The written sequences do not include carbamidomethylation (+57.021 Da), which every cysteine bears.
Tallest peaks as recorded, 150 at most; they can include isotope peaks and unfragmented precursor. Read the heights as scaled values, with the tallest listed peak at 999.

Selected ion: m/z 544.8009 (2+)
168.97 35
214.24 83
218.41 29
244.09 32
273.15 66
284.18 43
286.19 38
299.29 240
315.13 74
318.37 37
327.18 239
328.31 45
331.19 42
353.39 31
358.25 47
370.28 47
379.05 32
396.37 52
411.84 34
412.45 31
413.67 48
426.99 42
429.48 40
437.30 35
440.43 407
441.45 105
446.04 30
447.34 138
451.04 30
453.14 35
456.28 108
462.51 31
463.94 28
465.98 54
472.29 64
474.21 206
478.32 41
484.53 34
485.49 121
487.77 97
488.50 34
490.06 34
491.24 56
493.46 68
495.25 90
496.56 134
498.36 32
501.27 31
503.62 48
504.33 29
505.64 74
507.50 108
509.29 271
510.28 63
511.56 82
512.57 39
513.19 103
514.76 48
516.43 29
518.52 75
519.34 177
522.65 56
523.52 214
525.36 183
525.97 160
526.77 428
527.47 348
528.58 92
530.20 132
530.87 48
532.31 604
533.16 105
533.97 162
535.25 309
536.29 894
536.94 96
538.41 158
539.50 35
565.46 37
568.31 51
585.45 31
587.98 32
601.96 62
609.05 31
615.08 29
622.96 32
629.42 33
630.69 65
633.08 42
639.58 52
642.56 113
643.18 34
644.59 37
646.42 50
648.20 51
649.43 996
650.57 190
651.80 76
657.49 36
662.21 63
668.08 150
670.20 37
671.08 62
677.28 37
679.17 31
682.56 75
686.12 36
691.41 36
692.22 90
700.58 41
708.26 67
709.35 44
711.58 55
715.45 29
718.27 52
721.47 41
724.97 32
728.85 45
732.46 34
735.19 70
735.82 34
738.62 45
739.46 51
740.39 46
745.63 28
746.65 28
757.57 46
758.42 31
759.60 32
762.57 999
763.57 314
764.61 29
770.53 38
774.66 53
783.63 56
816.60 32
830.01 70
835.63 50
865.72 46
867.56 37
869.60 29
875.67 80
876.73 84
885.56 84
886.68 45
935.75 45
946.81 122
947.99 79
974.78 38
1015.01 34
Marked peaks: 762.57 = y7; 649.43 = y6; 536.29 = precursor-H2O^2+; 440.43 = b5; 763.57 = y7 M+1; 299.29 = a4; 327.18 = b4; 523.52 = b6-H2O; 650.57 = y6 M+1; 447.34 = y4; 642.56 = b7; 441.45 = b5 M+1; 885.56 = b9; 214.24 = b3; 875.67 = y8; 886.68 = b9 M+1; 867.56 = b9-H2O
Sequences that fit:
#1 AAALITTNEGK (confidence 99%)
Elemental formula: C46H81N13O17
Calculated mass: 1087.5873 Da
Precursor mass error: -0.1 ppm
Explained intensity: 36%
Residues whose order the peaks leave open: N8-E9, G10-K11

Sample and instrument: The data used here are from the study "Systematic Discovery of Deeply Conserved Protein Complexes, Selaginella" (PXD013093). Organism: Selaginella moellendorffii. Recorded for this sample: run type: fraction series; material: green tissue; extract: native protein extract, size exclusion chromatography; fraction: SEC fraction 33. Protease for the digest: trypsin. The instrument in this experiment was Orbitrap Fusion Lumos. Expect fragment mass errors of up to 0.5 m/z.